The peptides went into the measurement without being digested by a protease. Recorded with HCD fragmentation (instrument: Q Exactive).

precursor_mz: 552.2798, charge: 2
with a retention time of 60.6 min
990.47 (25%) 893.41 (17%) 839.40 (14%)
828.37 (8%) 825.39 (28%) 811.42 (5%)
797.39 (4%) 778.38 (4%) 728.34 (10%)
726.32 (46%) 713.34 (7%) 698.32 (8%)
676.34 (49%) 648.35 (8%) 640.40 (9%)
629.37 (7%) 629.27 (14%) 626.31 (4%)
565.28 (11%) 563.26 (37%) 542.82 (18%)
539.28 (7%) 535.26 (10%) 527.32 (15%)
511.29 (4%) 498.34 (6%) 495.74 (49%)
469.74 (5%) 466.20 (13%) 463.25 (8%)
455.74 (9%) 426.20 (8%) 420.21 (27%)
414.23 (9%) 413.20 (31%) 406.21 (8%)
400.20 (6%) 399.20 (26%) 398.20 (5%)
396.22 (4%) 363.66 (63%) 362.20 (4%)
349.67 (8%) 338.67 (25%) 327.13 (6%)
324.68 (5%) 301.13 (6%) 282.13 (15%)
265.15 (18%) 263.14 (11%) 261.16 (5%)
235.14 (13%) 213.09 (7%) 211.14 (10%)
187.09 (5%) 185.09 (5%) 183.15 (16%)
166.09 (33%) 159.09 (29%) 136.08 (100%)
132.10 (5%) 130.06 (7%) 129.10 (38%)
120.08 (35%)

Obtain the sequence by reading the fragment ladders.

The precursor ion (m/z 552.2798, charge 2+) has a neutral mass of 1102.545 Da.

The y ladder begins at 19.018 (water plus a proton) and is read from the C-terminus:
y1 166.09: +147.07 = F
y2 265.15: +99.06 = V
y4 565.28: +300.13 = a gap that could be H + Y, or N + W
y6 778.38: +213.10 = a gap that could be N + V
y7 893.41: +115.03 = D
y8 990.47: +97.06 = P
The last y ion falls 113.08 short of MH+, which corresponds to L/I

Stepping through the b ions from the N-terminus, beginning from a proton (1.007):
b2 211.14: +210.13 = a gap that could be L/I + P
b? 539.28: +328.14 = residues left unassigned
b? 676.34: +137.06 = H
b? 839.40: +163.06 = Y
Remaining mass between the last b ion and MH+ - H2O: 246.14 = a gap that could be F + V

Together the steps give LPD[213.10]HYVF, with each open stretch written as its mass. L is written for L/I.

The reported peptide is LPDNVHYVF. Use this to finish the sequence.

The gap of 213.10 is NV, calculated 213.111.
Whole peptide: calculated 1102.545 Da, measured 1102.545.

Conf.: confident, 99%
Peak annotations: y1 at 166.09; y2 at 265.15; y4 at 565.28; y6 at 778.38; y7 at 893.41; y8 at 990.47; y8++ at 495.74; b2 at 211.14; b5 at 539.28; b6 at 676.34; b6++ at 338.67; b7 at 839.40; b7++ at 420.21; b8++ at 469.74; a2 at 183.15; a5 at 511.29; a6 at 648.35; int PD-CO at 185.09; int PD at 213.09; int YV-CO at 235.14; int YV at 263.14; int HY at 301.13; int PDN at 327.13; int VHY at 400.20; int PDNV at 426.20; int DNVH at 466.20; int PDNVH at 563.26; int PDNVHY at 726.32; Imm-F at 120.08; Imm-Y at 136.08